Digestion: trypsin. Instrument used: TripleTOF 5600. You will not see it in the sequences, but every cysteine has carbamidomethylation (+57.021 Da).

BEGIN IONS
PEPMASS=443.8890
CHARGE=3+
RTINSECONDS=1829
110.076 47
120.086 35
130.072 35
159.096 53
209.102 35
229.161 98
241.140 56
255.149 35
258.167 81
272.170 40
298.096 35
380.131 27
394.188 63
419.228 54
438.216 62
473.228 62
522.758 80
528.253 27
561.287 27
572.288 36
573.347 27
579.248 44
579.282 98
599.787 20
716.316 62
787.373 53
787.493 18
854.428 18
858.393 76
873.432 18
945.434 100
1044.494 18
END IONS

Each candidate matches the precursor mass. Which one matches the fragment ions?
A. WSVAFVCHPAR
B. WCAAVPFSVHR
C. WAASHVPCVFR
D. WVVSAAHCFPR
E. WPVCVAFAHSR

Candidate D. Matching b and y ions: 1 for A, 1 for B, 1 for C, 11 for D and 1 for E.

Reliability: firm, 99%
Fragment annotation: y2 272.170, y4 579.282, y5 716.316, y6 787.373, y6++ 394.188, y7 858.393, y8 945.434, y8++ 473.228, y9 1044.494, y9++ 522.758, y10++ 572.288, y2-NH3 255.149, parent-NH3+++ 438.216, internal AH 209.102, internal HC 298.096